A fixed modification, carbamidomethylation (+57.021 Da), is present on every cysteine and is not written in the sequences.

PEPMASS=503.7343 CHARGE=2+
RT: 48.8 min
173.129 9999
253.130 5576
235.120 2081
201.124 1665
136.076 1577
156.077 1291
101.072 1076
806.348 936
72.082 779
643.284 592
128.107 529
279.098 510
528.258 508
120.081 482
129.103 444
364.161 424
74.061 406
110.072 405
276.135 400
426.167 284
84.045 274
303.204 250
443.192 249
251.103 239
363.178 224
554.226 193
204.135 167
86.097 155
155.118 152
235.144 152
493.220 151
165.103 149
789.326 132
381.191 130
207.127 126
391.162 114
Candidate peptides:
- TVYDFQPH [0.99]
Share of listed intensity explained: 92%
Cleavages seen: 6 of 7
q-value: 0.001
Measured neutral mass: 1005.454 Da
Fragment ions: imm V = 72.08, a1 = 74.06, imm Q-NH3 = 84.05, imm Q = 101.07, imm H = 110.07, imm F = 120.08, imm Y = 136.08, y1 = 156.08, a2 = 173.13, b2 = 201.12, y2-H2O = 235.12, internal-YD-CO = 251.10, y2 = 253.13, internal-FQ = 276.14, internal-YD = 279.10, y3-H2O = 363.18, y3-NH3 = 364.16, y3 = 381.19, internal-DFQ = 391.16, internal-YDF = 426.17, y4 = 528.26, internal-YDFQ = 554.23, y5 = 643.28, y6-NH3 = 789.33, y6 = 806.35

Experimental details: Origin (species): Segatella baroniae B14. The sample: strain: B14; material: cells; medium: M2-B. Enzymatic digestion was performed using trypsin. Acquisition details: instrument Q Exactive HF, fragmentation HCD.